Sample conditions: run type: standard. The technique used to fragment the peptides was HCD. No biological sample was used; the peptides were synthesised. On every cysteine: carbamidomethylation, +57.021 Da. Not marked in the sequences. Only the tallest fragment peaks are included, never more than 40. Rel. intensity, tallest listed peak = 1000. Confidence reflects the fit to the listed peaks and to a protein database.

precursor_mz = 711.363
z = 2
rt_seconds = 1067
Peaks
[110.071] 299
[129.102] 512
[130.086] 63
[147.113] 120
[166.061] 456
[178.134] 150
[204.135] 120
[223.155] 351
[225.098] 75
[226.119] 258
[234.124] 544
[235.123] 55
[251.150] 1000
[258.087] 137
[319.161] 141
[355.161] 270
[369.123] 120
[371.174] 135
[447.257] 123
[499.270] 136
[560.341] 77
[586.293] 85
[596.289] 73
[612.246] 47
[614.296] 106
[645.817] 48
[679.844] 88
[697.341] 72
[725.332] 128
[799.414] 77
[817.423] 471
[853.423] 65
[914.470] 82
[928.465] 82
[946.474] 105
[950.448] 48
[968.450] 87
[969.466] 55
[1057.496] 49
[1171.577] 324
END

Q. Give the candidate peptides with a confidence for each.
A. LHPQEPCLKDGK
Conf.: 99%

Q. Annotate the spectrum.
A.
y_1: 147.113
y_2: 204.135
y_3: 319.161
y_4: 447.257
y_5: 560.341
y_7: 817.423
y_8: 946.474
y_10: 1171.577
y_10 2+: 586.293
b_2: 251.150
y_1-H2O: 129.102
y_1-NH3: 130.086
y_7-H2O: 799.414
y_9-NH3: 1057.496
y_11-H2O 2+: 645.817
a_2: 223.155
int(PQ): 226.119
int(PQE): 355.161
int(PCL): 371.174
int(PCLK): 499.270
int(PQEPC): 612.246
int(PCLKD): 614.296
int(PQEPCL): 725.332
imm. H: 110.071

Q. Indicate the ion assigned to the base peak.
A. That's b_2 at m/z 251.150, in other words the first 2 residues (LH), charge 1+.

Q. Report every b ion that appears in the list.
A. b2.

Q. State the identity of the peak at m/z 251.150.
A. The signal at m/z 251.150 is annotated b_2: the first 2 residues (LH), charge 1+.